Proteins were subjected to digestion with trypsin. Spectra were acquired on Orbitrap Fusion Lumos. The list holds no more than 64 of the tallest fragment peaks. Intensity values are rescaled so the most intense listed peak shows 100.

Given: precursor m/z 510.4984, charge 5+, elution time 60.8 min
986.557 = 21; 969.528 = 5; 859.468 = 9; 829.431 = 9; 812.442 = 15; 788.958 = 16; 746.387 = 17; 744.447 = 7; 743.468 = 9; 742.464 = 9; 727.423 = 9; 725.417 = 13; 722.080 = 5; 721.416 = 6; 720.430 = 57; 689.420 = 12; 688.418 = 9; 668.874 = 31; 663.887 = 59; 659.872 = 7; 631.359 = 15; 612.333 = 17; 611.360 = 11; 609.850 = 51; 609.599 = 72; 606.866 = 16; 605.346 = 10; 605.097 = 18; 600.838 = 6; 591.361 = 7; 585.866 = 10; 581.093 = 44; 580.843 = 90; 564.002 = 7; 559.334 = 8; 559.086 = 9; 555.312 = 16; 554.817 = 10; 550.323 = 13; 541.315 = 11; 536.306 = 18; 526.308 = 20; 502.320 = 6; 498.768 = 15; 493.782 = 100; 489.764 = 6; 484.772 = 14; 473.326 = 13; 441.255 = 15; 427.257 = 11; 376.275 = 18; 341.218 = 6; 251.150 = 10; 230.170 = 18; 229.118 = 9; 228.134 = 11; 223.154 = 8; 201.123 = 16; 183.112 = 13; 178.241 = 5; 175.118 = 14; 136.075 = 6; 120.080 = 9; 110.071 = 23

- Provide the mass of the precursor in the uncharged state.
  The m/z less the proton mass (1.00728), all multiplied by 5, is 2547.456 Da.

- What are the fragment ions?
  493.782 y6^2 | 663.887 y9^2 | 720.430 y10^2 | 668.874 b10^2 | 110.071 immonium H | 986.557 y6 | 526.308 y11^3 | 230.170 whole tag | 788.958 y11^2 | 606.866 y8^2 | 555.312 b8^2 | 201.123 a2 | 631.359 internal SGK[TMT6plex]E | 812.442 internal PNK[TMT6plex]QD | 484.772 y6-18^2 | 175.118 y1 | 550.323 y7^2 | 725.417 b11^2 | 228.134 internal IN | 541.315 y7-18^2 | 251.150 internal LH | 229.118 b2 | 859.468 b6 | 223.154 internal LH-28 | 564.002 y12^3 | 659.872 b10-18^2 | 502.320 internal SGK[TMT6plex] | 341.218 internal INL | 969.528 y6-17

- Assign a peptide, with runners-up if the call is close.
  1) LDSGK[TMT6plex]ELHINLIPNK[TMT6plex]QDR	0.99

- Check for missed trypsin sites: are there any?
  2 missed, following K5 and K15.